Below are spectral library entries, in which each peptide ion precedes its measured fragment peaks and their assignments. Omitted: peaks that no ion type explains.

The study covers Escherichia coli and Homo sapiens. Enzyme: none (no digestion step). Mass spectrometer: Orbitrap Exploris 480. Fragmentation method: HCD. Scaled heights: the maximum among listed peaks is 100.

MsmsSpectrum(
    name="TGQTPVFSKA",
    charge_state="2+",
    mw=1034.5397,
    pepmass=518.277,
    ms2=[(120.081, 15, "immonium F"), (131.082, 17, "a2"), (159.077, 36, "b2"), (169.134, 13, "internal PV-CO"), (171.113, 12, "internal TP-CO"), (186.088, 12, "internal GQ"), (197.128, 19, "internal PV"), (199.108, 6, "internal TP"), (201.124, 7, "y2-NH3"), (202.119, 5, "internal QT-CO"), (212.103, 10, "internal QT-H2O"), (216.135, 23, "internal SK"), (218.150, 18, "y2"), (230.114, 12, "internal QT"), (259.141, 6, "a3"), (269.125, 8, "b3-H2O"), (270.107, 5, "b3-NH3"), (287.135, 35, "b3"), (298.177, 6, "internal TPV"), (305.182, 23, "y3"), (324.689, 11, "y6++"), (344.199, 13, "internal PVF"), (345.195, 4, "internal FSK-H2O"), (363.203, 11, "internal FSK"), (370.172, 9, "b4-H2O"), (371.161, 6, "b4-NH3"), (388.183, 17, "b4"), (430.239, 9, "y8-H2O++"), (431.230, 13, "internal PVFS"), (445.246, 6, "internal TPVF"), (452.251, 38, "y4"), (458.749, 4, "y9-H2O++"), (509.278, 6, "prec-H2O++"), (551.319, 8, "y5"), (559.325, 20, "internal PVFSK"), (566.296, 5, "b6-H2O"), (630.362, 7, "y6-H2O"), (648.372, 100, "y6"), (713.366, 5, "b7-H2O"), (731.409, 8, "y7-H2O"), (749.421, 50, "y7"), (859.470, 4, "y8-H2O"), (860.457, 11, "y8-NH3"), (877.475, 6, "y8"), (917.481, 5, "y9-NH3"), (934.501, 14, "y9")]
)
How sure: secure, 99%

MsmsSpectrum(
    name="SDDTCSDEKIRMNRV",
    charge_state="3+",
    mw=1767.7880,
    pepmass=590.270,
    ms2=[(175.071, 47, "a2"), (203.066, 57, "b2"), (300.082, 5, "b3-H2O"), (318.093, 24, "b3"), (458.780, 8, "y7++"), (523.304, 23, "y8++"), (580.811, 13, "y9++"), (624.331, 42, "y10++"), (667.322, 10, "y11-NH3++"), (675.835, 84, "y11++"), (726.357, 78, "y12++"), (774.869, 17, "y13-H2O++"), (775.363, 22, "y13-NH3++"), (783.872, 100, "y13++"), (832.380, 8, "y14-H2O++"), (841.382, 28, "y14++")]
)
How sure: secure, 99%